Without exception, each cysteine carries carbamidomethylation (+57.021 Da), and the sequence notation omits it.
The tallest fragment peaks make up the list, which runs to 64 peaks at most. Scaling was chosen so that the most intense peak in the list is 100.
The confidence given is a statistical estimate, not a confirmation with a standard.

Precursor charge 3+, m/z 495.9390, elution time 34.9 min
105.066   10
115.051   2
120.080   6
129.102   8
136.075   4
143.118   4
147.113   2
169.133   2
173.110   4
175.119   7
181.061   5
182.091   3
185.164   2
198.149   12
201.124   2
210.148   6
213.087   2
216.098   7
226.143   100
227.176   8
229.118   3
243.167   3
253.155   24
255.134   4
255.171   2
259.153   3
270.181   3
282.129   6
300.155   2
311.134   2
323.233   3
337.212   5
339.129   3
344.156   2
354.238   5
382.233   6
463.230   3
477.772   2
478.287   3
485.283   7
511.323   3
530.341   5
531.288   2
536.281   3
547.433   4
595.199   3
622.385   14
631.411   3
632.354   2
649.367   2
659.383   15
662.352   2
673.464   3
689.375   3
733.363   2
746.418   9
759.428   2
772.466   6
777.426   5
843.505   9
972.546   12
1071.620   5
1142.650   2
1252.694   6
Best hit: SQQAVEAIENLRK (99%)
Modified residues: none | Elemental formula: C62H108N20O22 | Calculated monoisotopic mass: 1484.7947 Da | Precursor mass error: +0.3 ppm | Intensity explained: 20% | Bonds covered: 9 of 12
Peak annotations:
- 129.10: y1-H2O
- 147.11: y1
- 216.10: b2
- 344.16: b3
- 477.77: y8-H2O²⁺
- 530.34: y4
- 659.38: y5
- 772.47: y6
- 843.51: y7
- 972.55: y8
- 1071.62: y9
- 1142.65: y10
- 1252.69: y11-H2O

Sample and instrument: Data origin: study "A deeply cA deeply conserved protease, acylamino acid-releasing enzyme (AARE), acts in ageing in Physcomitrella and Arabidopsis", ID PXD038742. Recorded for this sample: organism: Physcomitrella patens. Protein digestion was performed with trypsin. Data were collected on Q Exactive.